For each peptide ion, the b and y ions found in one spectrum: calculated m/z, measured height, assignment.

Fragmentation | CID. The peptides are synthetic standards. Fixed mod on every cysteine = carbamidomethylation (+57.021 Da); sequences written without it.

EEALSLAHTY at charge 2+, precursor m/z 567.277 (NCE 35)
182.0812 / 2 [y1]
259.0925 / 4 [b2]
283.1288 / 4 [y2]
330.1296 / 4 [b3]
346.1741 / 1 [y6(2+)]
402.7162 / 5 [y7(2+)]
420.1878 / 20 [y3]
426.2165 / 6 [b8(2+)]
438.2347 / 4 [y8(2+)]
443.2137 / 4 [b4]
476.7404 / 6 [b9(2+)]
491.2249 / 43 [y4]
530.2457 / 3 [b5]
604.3090 / 40 [y5]
643.3297 / 3 [b6]
691.3409 / 100 [y6]
714.3668 / 2 [b7]
804.4250 / 11 [y7]
851.4258 / 2 [b8]
875.4622 / 12 [y8]
952.4734 / 2 [b9]
1004.5048 / 1 [y9]

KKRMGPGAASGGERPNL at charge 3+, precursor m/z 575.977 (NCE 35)
207.1528 / 1 [b3(2+)]
246.1448 / 1 [y2]
250.1530 / 1 [y4(2+)]
257.1972 / 1 [b2]
272.6730 / 1 [b4(2+)]
301.1838 / 1 [b5(2+)]
314.6743 / 1 [y5(2+)]
343.1850 / 8 [y6(2+)]
343.1976 / 8 [y3]
349.7101 / 4 [b6(2+)]
371.6957 / 2 [y7(2+)]
378.2209 / 6 [b7(2+)]
413.7394 / 33 [b8(2+)]
415.2118 / 7 [y8(2+)]
449.2580 / 77 [b9(2+)]
450.7303 / 4 [y9(2+)]
486.2489 / 1 [y10(2+)]
492.7740 / 53 [b10(2+)]
499.2987 / 15 [y4]
514.7596 / 1 [y11(2+)]
521.2847 / 43 [b11(2+)]
544.3388 / 8 [b4]
549.7955 / 14 [b12(2+)]
563.2860 / 3 [y12(2+)]
591.7968 / 2 [y13(2+)]
601.3603 / 6 [b5]
614.3168 / 12 [b13(2+)]
628.3413 / 13 [y5]
657.3170 / 3 [y14(2+)]
685.3628 / 40 [y6]
692.3673 / 23 [b14(2+)]
698.4130 / 11 [b6]
735.3676 / 19 [y15(2+)]
740.8937 / 1 [b15(2+)]
742.3842 / 98 [y7]
755.4345 / 5 [b7]
797.9152 / 7 [b16(2+)]
799.4150 / 100 [y16(2+)]
826.4716 / 15 [b8]
829.4163 / 100 [y8]
897.5087 / 12 [b9]
900.4534 / 28 [y9]
971.4905 / 5 [y10]
984.5408 / 2 [b10]
1028.5120 / 3 [y11]
1041.5623 / 1 [b11]
1098.5836 / 1 [b12]
1125.5647 / 1 [y12]
1182.5862 / 1 [y13]
1227.6262 / 1 [b13]
1313.6267 / 1 [y14]

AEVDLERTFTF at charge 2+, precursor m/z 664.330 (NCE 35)
201.0870 / 8 [b2]
267.1339 / 38 [y2]
300.1554 / 7 [b3]
336.1792 / 1 [y5(2+)]
400.7005 / 1 [y6(2+)]
407.2087 / 1 [b7(2+)]
414.2024 / 6 [y3]
415.1823 / 8 [b4]
457.7325 / 4 [b8(2+)]
514.7560 / 2 [y8(2+)]
515.2500 / 6 [y4]
528.2664 / 14 [b5]
531.2667 / 8 [b9(2+)]
564.2902 / 31 [y9(2+)]
581.7906 / 100 [b10(2+)]
657.3090 / 1 [b6]
671.3511 / 24 [y5]
800.3937 / 31 [y6]
813.4101 / 27 [b7]
913.4778 / 12 [y7]
914.4578 / 32 [b8]
1028.5048 / 22 [y8]
1061.5262 / 80 [b9]
1127.5731 / 14 [y9]
1162.5739 / 18 [b10]
1256.6157 / 1 [y10]

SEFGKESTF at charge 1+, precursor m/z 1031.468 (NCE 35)
364.1503 / 5 [b3]
421.1718 / 12 [b4]
483.2086 / 1 [y4]
549.2667 / 37 [b5]
611.3035 / 12 [y5]
668.3250 / 28 [y6]
678.3093 / 92 [b6]
765.3414 / 50 [b7]
815.3934 / 80 [y7]
866.3890 / 100 [b8]
944.4360 / 2 [y8]

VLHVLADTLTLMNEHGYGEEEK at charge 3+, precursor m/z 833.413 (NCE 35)
276.1554 / 1 [y2]
317.2078 / 1 [b6(2+)]
350.2187 / 18 [b3]
374.7213 / 1 [b7(2+)]
405.1980 / 2 [y3]
406.1771 / 1 [y7(2+)]
425.2451 / 1 [b8(2+)]
449.2871 / 13 [b4]
474.7065 / 5 [y8(2+)]
481.7871 / 1 [b9(2+)]
532.3110 / 2 [b10(2+)]
534.2406 / 3 [y4]
539.2278 / 1 [y9(2+)]
562.3712 / 8 [b5]
591.2620 / 6 [y5]
633.4083 / 6 [b6]
654.3732 / 3 [b12(2+)]
661.7695 / 9 [y11(2+)]
711.3947 / 2 [b13(2+)]
718.3115 / 5 [y12(2+)]
748.4352 / 11 [b7]
754.3254 / 3 [y6]
768.8354 / 6 [y13(2+)]
775.9160 / 6 [b14(2+)]
811.3469 / 16 [y7]
849.4828 / 2 [b8]
872.9562 / 2 [b16(2+)]
875.9012 / 14 [y15(2+)]
933.4147 / 17 [y16(2+)]
948.4058 / 8 [y8]
954.4879 / 4 [b17(2+)]
962.5670 / 7 [b9]
968.9333 / 41 [y17(2+)]
982.9986 / 5 [b18(2+)]
1025.4753 / 100 [y18(2+)]
1047.5199 / 7 [b19(2+)]
1063.6146 / 2 [b10]
1077.4484 / 8 [y9]
1112.0411 / 3 [b20(2+)]
1143.5389 / 26 [y20(2+)]
1176.6987 / 8 [b11]
1191.4912 / 7 [y10]
1200.0811 / 1 [y21(2+)]
1307.7391 / 4 [b12]
1322.5317 / 5 [y11]
1421.7821 / 1 [b13]
1435.6158 / 2 [y12]
1536.6635 / 1 [y13]
1744.9050 / 1 [b16]

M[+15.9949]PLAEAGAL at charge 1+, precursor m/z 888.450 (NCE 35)
260.1605 / 1 [y3]
331.1976 / 1 [y4]
358.1795 / 4 [b3]
429.2166 / 8 [b4]
460.2402 / 2 [y5]
531.2773 / 7 [y6]
558.2592 / 19 [b5]
629.2963 / 29 [b6]
644.3614 / 5 [y7]
686.3178 / 21 [b7]
741.4141 / 1 [y8]
757.3549 / 100 [b8]

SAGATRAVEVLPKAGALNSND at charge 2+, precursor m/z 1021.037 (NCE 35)
335.1198 / 1 [y3]
388.1827 / 1 [b5]
449.1627 / 1 [y4]
528.2958 / 1 [b11(2+)]
544.2838 / 3 [b6]
550.2908 / 1 [y11(2+)]
562.2467 / 2 [y5]
615.3209 / 2 [b7]
633.2839 / 1 [y6]
664.3463 / 1 [y13(2+)]
676.3882 / 1 [b14(2+)]
690.3053 / 2 [y7]
714.3893 / 8 [b8]
740.4175 / 1 [b16(2+)]
749.3990 / 1 [y15(2+)]
761.3424 / 6 [y8]
796.9596 / 1 [b17(2+)]
827.4496 / 1 [y16(2+)]
843.4319 / 23 [b9]
853.9810 / 10 [b18(2+)]
877.9734 / 2 [y17(2+)]
889.4374 / 4 [y9]
897.4971 / 4 [b19(2+)]
913.4919 / 2 [y18(2+)]
942.5003 / 40 [b10]
954.5185 / 19 [b20(2+)]
977.5212 / 1 [y20(2+)]
986.4902 / 63 [y10]
1055.5844 / 100 [b11]
1099.5742 / 17 [y11]
1152.6372 / 2 [b12]
1198.6426 / 8 [y12]
1280.7321 / 23 [b13]
1327.6852 / 5 [y13]
1351.7692 / 16 [b14]
1408.7906 / 4 [b15]
1426.7537 / 1 [y14]
1479.8278 / 6 [b16]
1497.7908 / 1 [y15]
1592.9119 / 2 [b17]
1653.8918 / 1 [y16]
1706.9548 / 1 [b18]
1754.9396 / 1 [y17]
1793.9868 / 1 [b19]
1825.9767 / 1 [y18]
1882.9982 / 1 [y19]

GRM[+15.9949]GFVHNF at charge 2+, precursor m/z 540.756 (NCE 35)
166.0863 / 2 [y1]
214.1299 / 1 [b2]
258.6319 / 1 [y4(2+)]
280.1292 / 16 [y2]
283.1312 / 1 [b5(2+)]
332.6654 / 1 [b6(2+)]
361.1653 / 1 [b3]
401.1949 / 49 [b7(2+)]
417.1881 / 22 [y3]
418.1867 / 5 [b4]
434.1945 / 1 [y7(2+)]
458.2163 / 100 [b8(2+)]
512.2451 / 1 [y8(2+)]
516.2565 / 7 [y4]
565.2551 / 7 [b5]
663.3250 / 1 [y5]
664.3235 / 34 [b6]
720.3464 / 2 [y6]
801.3824 / 38 [b7]
867.3818 / 2 [y7]
915.4254 / 2 [b8]

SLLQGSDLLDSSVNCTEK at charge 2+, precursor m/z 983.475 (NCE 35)
314.2074 / 2 [b3]
377.2031 / 5 [y3]
442.2660 / 5 [b4]
499.2875 / 2 [b5]
520.2217 / 1 [y9(2+)]
537.2337 / 13 [y4]
586.3195 / 2 [b6]
633.3057 / 3 [y11(2+)]
651.2767 / 45 [y5]
701.3464 / 10 [b7]
734.3352 / 2 [y13(2+)]
750.3451 / 15 [y6]
814.4305 / 14 [b8]
826.8752 / 35 [y15(2+)]
837.3771 / 35 [y7]
883.4173 / 56 [y16(2+)]
924.4091 / 57 [y8]
927.5146 / 34 [b9]
1039.4360 / 100 [y9]
1042.5415 / 23 [b10]
1129.5735 / 14 [b11]
1152.5201 / 55 [y10]
1216.6056 / 5 [b12]
1265.6042 / 23 [y11]
1315.6740 / 6 [b13]
1380.6311 / 20 [y12]
1429.7169 / 5 [b14]
1467.6632 / 12 [y13]
1524.6846 / 42 [y14]
1589.7476 / 6 [b15]
1652.7432 / 3 [y15]
1690.7953 / 3 [b16]
1765.8273 / 1 [y16]
1819.8379 / 6 [b17]

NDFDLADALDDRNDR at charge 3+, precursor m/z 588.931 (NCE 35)
175.1190 / 1 [y1]
230.0771 / 8 [b2]
280.6486 / 1 [y4(2+)]
290.1459 / 1 [y2]
338.1621 / 2 [y5(2+)]
377.1456 / 7 [b3]
395.6755 / 2 [y6(2+)]
404.1888 / 1 [y3]
452.2176 / 1 [y7(2+)]
487.7361 / 6 [y8(2+)]
492.1725 / 4 [b4]
545.2496 / 12 [y9(2+)]
560.2899 / 4 [y4]
580.7682 / 17 [y10(2+)]
605.2566 / 3 [b5]
637.3102 / 20 [y11(2+)]
675.3169 / 1 [y5]
676.2937 / 2 [b6]
681.3021 / 1 [b12(2+)]
694.8237 / 46 [y12(2+)]
738.3235 / 1 [b13(2+)]
768.3578 / 100 [y13(2+)]
790.3438 / 1 [y6]
791.3206 / 1 [b7]
795.8370 / 1 [b14(2+)]
825.8713 / 11 [y14(2+)]
862.3577 / 1 [b8]
903.4279 / 1 [y7]
974.4650 / 1 [y8]
975.4418 / 1 [b9]
1089.4919 / 1 [y9]
1090.4688 / 1 [b10]
1205.4957 / 1 [b11]
1361.5968 / 1 [b12]
1388.6400 / 1 [y12]

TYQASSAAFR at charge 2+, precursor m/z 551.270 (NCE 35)
175.1190 / 4 [y1]
265.1183 / 30 [b2]
276.1505 / 1 [y5(2+)]
319.6665 / 1 [y6(2+)]
322.1874 / 16 [y2]
355.1850 / 1 [y7(2+)]
393.1768 / 40 [b3]
393.2245 / 40 [y3]
419.2143 / 65 [y8(2+)]
464.2140 / 43 [b4]
464.2616 / 43 [y4]
500.7460 / 8 [y9(2+)]
551.2460 / 1 [b5]
551.2936 / 1 [y5]
638.2780 / 63 [b6]
638.3256 / 63 [y6]
709.3151 / 90 [b7]
709.3628 / 90 [y7]
780.3522 / 7 [b8]
837.4213 / 100 [y8]
927.4207 / 5 [b9]
1000.4847 / 1 [y9]